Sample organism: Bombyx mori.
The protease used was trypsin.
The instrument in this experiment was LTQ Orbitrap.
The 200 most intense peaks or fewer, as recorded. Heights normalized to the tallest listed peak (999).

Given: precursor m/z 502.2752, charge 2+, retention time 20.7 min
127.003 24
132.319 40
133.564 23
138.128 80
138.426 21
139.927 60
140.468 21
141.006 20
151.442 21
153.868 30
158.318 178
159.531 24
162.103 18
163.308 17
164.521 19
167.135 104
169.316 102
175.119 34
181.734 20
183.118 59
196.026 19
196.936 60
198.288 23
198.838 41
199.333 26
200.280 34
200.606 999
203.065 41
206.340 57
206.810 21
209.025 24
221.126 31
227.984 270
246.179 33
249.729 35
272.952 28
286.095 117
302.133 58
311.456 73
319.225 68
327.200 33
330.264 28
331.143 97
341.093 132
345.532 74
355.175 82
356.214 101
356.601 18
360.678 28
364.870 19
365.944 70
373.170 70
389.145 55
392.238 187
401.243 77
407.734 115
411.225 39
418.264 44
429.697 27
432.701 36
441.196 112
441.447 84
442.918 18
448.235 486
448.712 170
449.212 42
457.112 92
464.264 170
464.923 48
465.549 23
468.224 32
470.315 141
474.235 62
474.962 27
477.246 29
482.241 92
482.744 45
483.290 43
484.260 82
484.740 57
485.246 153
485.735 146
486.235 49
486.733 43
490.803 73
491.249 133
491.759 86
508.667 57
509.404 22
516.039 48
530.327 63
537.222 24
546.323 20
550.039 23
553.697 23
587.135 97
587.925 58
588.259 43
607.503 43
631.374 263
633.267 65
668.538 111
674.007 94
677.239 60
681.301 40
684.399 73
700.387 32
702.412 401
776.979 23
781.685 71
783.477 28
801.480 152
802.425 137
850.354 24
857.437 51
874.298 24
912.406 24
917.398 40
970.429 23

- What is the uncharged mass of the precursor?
  With 1.00728 as the proton mass, (m/z − 1.00728) × 2 = 1002.536 Da.

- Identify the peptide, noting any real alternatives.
  SDVATNAVVK (confidence 99%)

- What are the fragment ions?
  203.07 b2
246.18 y2
302.13 b3
373.17 b4
392.24 y8-H2O++
401.24 y8++
530.33 y5
588.26 b6
631.37 y6
684.40 y7-H2O
702.41 y7
801.48 y8
857.44 b9

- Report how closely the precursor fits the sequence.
  theoretical_mz=502.2746; error=+1.3 ppm.

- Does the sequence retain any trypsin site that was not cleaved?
  None were missed.